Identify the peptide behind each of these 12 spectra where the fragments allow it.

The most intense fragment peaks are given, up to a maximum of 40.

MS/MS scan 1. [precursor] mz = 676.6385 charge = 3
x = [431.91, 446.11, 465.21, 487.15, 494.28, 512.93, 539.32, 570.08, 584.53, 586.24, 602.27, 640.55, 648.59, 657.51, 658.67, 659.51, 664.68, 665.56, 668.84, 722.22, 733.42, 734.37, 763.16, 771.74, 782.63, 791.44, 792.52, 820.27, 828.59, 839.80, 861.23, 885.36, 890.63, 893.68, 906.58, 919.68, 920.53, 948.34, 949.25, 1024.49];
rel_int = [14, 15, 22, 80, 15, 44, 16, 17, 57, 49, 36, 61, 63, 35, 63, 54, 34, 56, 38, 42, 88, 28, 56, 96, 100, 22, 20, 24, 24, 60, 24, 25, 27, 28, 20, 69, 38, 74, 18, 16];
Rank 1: GNAQGHLIVNYQFVNC[Carbamidomethyl]GD with a sodium ion in place of a proton (+21.982 Da); the site is not settled (prob. 0.90)
Precursor neutral mass: 2026.894 Da
Annotated peaks: 446.11 b9^2 | 487.15 y4 | 584.53 b11^2 | 586.24 y5 | 648.59 b12^2 | 722.22 b13^2 | 733.42 y6 | 734.37 y6+i | 771.74 b14^2 | 791.44 b8 | 828.59 b15^2 | 861.23 y7 | 890.63 b9 | 893.68 y15^2 | 1024.49 y8

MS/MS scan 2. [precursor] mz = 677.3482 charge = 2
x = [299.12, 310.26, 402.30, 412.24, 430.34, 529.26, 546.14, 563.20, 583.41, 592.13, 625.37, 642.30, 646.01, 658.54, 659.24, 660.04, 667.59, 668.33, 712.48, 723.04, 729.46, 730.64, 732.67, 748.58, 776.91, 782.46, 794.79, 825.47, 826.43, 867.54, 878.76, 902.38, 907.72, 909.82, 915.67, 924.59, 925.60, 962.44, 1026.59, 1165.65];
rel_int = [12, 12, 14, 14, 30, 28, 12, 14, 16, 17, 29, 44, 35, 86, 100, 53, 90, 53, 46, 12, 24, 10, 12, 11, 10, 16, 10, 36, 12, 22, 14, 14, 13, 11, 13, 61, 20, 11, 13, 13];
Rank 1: [Formyl]-SNSIVLSESVYK (prob. 0.60); alternatively S[Formyl]NSIVLSESVYK (prob. 0.20); alternatively SNS[Formyl]IVLSESVYK (prob. 0.05)
Precursor neutral mass: 1352.682 Da
Annotated peaks (top candidate): 299.12 b3-H2O | 310.26 y2 | 402.30 a4 | 412.24 b4-H2O | 430.34 b4 | 529.26 b5 | 625.37 y5 | 642.30 b6 | 668.33 parent-H2O^2 | 712.48 y6 | 729.46 b7 | 730.64 b7+i | 825.47 y7 | 826.43 y7+i | 924.59 y8 | 925.60 y8+i | 1026.59 b10-H2O

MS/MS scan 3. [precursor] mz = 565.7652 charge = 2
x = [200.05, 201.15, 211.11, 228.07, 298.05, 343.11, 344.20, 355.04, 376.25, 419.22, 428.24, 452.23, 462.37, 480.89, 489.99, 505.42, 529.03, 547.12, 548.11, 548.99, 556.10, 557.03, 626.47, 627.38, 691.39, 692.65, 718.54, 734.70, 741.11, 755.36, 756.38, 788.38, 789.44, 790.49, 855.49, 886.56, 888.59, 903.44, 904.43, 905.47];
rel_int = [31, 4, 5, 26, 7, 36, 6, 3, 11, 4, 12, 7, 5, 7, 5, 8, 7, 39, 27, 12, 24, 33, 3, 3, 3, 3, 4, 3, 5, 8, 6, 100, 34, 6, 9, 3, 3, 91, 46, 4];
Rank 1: [Carbamidomethyl]-GLDPWEGGSR (prob. 0.65)
Precursor neutral mass: 1129.516 Da
Annotated peaks: 200.05 a2 | 211.11 b2-NH3 | 228.07 b2 | 343.11 b3 | 376.25 y4 | 452.23 y8^2 | 505.42 y5 | 557.03 parent-H2O^2 | 691.39 y6 | 755.36 b6 | 788.38 y7 | 789.44 y7+i | 903.44 y8 | 904.43 y8+i

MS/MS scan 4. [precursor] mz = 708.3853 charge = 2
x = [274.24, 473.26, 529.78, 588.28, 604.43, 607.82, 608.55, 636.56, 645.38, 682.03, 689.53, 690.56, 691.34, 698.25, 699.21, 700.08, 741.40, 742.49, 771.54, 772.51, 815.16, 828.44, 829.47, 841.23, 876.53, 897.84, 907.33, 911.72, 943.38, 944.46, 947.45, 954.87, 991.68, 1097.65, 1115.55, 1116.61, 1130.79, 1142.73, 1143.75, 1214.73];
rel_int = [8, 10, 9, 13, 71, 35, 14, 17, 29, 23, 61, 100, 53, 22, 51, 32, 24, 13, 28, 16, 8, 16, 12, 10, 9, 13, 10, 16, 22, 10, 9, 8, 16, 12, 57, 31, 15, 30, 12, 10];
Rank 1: [Formyl]-TRPFDAILAEVR (prob. 0.50); alternatively T[Formyl]RPFDAILAEVR (prob. 0.30)
Precursor neutral mass: 1414.756 Da
Annotated peaks (top candidate): 274.24 y2 | 645.38 b5 | 698.25 b6-H2O | 699.21 parent-H2O^2 | 771.54 y7 | 772.51 y7+i | 1130.79 y10 | 1142.73 b10 | 1143.75 b10+i

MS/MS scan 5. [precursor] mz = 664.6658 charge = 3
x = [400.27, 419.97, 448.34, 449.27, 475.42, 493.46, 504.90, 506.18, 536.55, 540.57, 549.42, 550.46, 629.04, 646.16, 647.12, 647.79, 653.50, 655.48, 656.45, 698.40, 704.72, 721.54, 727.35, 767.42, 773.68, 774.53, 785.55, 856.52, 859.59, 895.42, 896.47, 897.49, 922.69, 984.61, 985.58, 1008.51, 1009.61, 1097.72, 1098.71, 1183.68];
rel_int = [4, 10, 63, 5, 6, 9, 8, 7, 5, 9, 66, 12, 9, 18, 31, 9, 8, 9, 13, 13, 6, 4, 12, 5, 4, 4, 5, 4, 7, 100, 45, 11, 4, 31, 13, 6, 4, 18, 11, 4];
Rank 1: LASQNALSAQLPAFC[Carbamidomethyl]S[Formyl]SAK (prob. 0.45); alternatively LASQNALSAQLPAFC[Carbamidomethyl]SS[Formyl]AK (prob. 0.45)
Precursor neutral mass: 1990.976 Da
Annotated peaks (top candidate): 400.27 b4 | 419.97 b9-H2O^2 | 448.34 y8^2 | 504.90 y9^2 | 540.57 b11-H2O^2 | 549.42 b11^2 | 647.79 y12^2 | 698.40 b7 | 727.35 y6 | 767.42 b8-H2O | 785.55 b8 | 856.52 b9 | 895.42 y8 | 896.47 y8+i | 984.61 b10 | 985.58 b10+i | 1008.51 y9 | 1009.61 y9+i | 1097.72 b11 | 1098.71 b11+i

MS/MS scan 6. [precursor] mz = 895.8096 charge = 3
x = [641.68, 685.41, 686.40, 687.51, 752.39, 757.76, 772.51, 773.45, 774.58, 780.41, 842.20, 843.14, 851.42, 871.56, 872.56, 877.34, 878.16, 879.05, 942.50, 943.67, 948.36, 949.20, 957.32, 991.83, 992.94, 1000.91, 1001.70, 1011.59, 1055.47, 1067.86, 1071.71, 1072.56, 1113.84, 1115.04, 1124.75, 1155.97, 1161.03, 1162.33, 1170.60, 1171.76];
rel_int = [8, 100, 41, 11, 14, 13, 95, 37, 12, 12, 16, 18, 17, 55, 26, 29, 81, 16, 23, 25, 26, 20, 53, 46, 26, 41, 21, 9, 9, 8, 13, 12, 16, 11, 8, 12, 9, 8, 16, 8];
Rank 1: VNKVDLFEN[Deamidated]GTIAIVEAVSPELGNR (prob. 0.70); alternatively VN[Deamidated]KVDLFENGTIAIVEAVSPELGNR (prob. 0.15)
Precursor neutral mass: 2684.407 Da
Annotated peaks (top candidate): 685.41 y6 | 686.40 y6+i | 772.51 y7 | 773.45 y7+i | 871.56 y8 | 942.50 y9 | 957.32 b18^2 | 1000.91 b19^2 | 1071.71 y10 | 1170.60 y11 | 1171.76 y11+i

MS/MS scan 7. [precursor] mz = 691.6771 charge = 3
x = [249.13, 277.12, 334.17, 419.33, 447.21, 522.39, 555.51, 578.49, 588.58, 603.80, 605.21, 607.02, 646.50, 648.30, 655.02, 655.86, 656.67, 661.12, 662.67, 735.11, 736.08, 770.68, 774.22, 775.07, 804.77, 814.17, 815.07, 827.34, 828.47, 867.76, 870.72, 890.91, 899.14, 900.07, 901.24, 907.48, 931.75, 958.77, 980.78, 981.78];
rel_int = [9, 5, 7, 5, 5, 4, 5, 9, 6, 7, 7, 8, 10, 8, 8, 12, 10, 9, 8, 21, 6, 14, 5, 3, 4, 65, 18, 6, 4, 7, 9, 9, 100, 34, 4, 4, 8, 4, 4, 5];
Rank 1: LYGLSAPEGSLAQSVSSEQK, carrying a sodium ion in place of a proton (+21.982 Da) at an undetermined site (prob. 0.40)
Precursor neutral mass: 2072.009 Da
Annotated peaks: 249.13 a2 | 277.12 b2 | 334.17 b3 | 447.21 b4 | 578.49 y5 | 605.21 b6 | 646.50 b13-H2O^2 | 735.11 y14^2 | 770.68 y15^2 | 814.17 y16^2 | 870.72 y17^2 | 899.14 y18^2 | 980.78 y19^2

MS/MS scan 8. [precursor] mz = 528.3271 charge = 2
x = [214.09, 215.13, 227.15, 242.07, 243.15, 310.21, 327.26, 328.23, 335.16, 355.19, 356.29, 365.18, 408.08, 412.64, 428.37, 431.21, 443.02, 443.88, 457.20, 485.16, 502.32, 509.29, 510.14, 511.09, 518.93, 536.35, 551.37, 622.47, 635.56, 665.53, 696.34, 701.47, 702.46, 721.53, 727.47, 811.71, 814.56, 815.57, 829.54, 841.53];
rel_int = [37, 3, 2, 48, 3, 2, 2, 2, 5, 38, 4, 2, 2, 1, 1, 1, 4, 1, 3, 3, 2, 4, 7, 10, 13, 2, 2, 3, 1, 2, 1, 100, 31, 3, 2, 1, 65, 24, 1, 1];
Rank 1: [Carbamidomethyl]-ALLPVAVTSK (prob. 0.55)
Precursor neutral mass: 1054.640 Da
Annotated peaks: 214.09 a2 | 242.07 b2 | 327.26 a3 | 335.16 y3 | 355.19 b3 | 356.29 b3+i | 518.93 parent-H2O^2 | 551.37 b5 | 622.47 b6 | 701.47 y7 | 702.46 y7+i | 721.53 b7 | 814.56 y8 | 815.57 y8+i

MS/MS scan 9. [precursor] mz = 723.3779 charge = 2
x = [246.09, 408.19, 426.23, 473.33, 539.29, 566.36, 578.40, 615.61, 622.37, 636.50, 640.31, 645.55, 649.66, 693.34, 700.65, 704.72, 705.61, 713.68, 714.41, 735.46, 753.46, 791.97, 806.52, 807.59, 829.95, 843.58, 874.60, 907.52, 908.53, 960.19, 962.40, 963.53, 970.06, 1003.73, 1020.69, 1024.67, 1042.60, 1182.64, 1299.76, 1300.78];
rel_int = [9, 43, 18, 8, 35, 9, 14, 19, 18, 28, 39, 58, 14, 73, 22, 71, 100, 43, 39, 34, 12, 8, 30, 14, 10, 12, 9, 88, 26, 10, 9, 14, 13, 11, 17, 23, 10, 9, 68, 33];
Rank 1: [Formyl]-GAPTALTIDSSSAVK (prob. 0.90)
Molecular formula: C61H104N16O24
Calculated monoisotopic mass: 1444.7409 Da
Precursor error: +0.2 ppm
Precursor neutral mass: 1444.741 Da
Residues whose order the peaks leave open: G1-A2, P3-A5, S12-A13
Annotated peaks: 246.09 y2 | 408.19 b5-H2O | 426.23 b5 | 473.33 y5-H2O | 539.29 b6 | 578.40 y6 | 622.37 b7-H2O | 636.50 y13-H2O^2 | 640.31 b7 | 645.55 y13^2 | 693.34 y7 | 714.41 parent-H2O^2 | 735.46 b8-H2O | 753.46 b8 | 806.52 y8 | 807.59 y8+i | 907.52 y9 | 908.53 y9+i | 1020.69 y10 | 1042.60 b11 | 1182.64 b13-H2O | 1299.76 b14 | 1300.78 b14+i

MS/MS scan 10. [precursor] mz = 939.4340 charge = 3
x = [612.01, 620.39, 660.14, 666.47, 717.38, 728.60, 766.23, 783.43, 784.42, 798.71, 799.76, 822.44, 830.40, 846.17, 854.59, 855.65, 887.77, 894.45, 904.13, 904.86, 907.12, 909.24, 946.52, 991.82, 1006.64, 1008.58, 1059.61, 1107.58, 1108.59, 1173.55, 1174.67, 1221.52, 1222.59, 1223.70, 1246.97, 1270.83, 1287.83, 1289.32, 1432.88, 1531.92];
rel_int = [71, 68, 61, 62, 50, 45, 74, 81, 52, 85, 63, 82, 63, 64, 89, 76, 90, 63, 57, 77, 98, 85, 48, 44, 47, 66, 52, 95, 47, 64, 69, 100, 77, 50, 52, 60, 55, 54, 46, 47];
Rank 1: FENVGM[Oxidation]ENVANPVIIDQFYC[Propionamide]DSPK (prob. 0.35)
Precursor neutral mass: 2815.280 Da
Annotated peaks: 620.39 y5 | 660.14 b12^2 | 766.23 b14^2 | 783.43 y6 | 784.42 y6+i | 798.71 y13^2 | 822.44 b15^2 | 1107.58 b10 | 1108.59 b10+i | 1173.55 y9 | 1221.52 b11 | 1222.59 b11+i | 1270.83 y22^2

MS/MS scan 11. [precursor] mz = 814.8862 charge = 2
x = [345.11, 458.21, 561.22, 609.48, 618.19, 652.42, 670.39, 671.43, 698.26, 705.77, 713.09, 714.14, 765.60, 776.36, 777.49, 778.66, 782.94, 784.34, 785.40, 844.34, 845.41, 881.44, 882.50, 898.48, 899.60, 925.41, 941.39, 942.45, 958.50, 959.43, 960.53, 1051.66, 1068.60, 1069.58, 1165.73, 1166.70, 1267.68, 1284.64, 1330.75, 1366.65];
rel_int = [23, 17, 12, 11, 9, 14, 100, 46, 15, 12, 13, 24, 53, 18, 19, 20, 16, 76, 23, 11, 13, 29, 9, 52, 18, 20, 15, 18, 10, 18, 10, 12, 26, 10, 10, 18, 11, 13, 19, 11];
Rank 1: SNN[Ammonia-loss]FDGLNNPDIVAR (prob. 0.45); alternatively SN[Ammonia-loss]NFDGLNNPDIVAR (prob. 0.25)
Precursor neutral mass: 1627.758 Da
Annotated peaks (top candidate): 345.11 y3 | 458.21 y4 | 561.22 b5 | 618.19 b6 | 652.42 y6-H2O | 670.39 y6 | 671.43 y6+i | 714.14 b7-NH3 or y13^2 | 784.34 y7 | 785.40 y7+i | 845.41 b8 | 881.44 y8-NH3 | 882.50 y8-NH3+i | 898.48 y8 | 899.60 y8+i | 941.39 b9-H2O | 942.45 b9-NH3 | 959.43 b9 | 960.53 b9+i | 1051.66 y10-NH3 | 1068.60 y10 | 1069.58 y10+i | 1284.64 b12 | 1330.75 y12 | 1366.65 b13-NH3

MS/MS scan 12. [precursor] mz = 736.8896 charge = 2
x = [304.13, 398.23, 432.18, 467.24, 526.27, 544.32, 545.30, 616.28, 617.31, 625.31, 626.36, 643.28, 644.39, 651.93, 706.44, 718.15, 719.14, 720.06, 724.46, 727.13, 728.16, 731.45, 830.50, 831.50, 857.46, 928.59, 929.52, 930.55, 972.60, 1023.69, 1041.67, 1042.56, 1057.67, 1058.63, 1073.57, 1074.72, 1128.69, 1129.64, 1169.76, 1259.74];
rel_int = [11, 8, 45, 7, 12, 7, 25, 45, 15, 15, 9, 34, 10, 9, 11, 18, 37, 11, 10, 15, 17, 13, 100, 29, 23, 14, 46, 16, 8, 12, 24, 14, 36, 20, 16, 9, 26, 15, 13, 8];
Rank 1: ASSVAQVVN[Deamidated]ALQER (prob. 0.99)
Molecular formula: C61H105N19O23
Calculated monoisotopic mass: 1471.7631 Da
Precursor error: +1.1 ppm
Precursor neutral mass: 1471.765 Da
Residues whose order the peaks leave open: A1-V4, E13-R14
Annotated peaks: 304.13 y2 | 398.23 b5-H2O | 432.18 y3 | 526.27 b6-H2O | 544.32 b6 | 545.30 y4 | 616.28 y5 | 617.31 y5+i | 625.31 b7-H2O | 643.28 b7 | 644.39 b7+i | 724.46 b8-H2O | 728.16 parent-H2O^2 | 731.45 y6 | 830.50 y7 | 831.50 y7+i | 857.46 b9 | 928.59 b10 | 929.52 y8 | 930.55 y8+i | 1023.69 b11-H2O | 1041.67 b11 | 1042.56 b11+i | 1057.67 y9 | 1058.63 y9+i | 1128.69 y10 | 1129.64 y10+i | 1169.76 b12

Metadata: Sampled organism(s): Populus tremula x Populus alba. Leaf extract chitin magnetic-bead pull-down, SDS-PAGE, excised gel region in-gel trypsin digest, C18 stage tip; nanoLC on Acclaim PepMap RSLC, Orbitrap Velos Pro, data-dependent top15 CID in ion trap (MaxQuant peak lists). Proteins were digested with trypsin. Run on LTQ Orbitrap Velos. The fragment scans are low resolution (about ±0.5 m/z).